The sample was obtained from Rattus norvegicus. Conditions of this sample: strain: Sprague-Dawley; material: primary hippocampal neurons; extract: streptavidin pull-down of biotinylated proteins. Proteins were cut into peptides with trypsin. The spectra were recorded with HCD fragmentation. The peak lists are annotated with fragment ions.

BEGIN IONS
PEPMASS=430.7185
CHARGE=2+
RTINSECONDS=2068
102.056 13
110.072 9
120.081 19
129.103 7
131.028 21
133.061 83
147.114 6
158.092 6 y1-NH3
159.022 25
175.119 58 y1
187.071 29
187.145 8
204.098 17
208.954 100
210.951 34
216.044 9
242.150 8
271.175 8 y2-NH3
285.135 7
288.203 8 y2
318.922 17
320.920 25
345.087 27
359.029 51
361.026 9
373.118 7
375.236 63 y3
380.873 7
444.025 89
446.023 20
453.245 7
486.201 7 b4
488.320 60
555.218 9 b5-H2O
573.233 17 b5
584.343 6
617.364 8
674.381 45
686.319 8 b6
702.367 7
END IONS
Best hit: LPDC(cam)SLR, 60%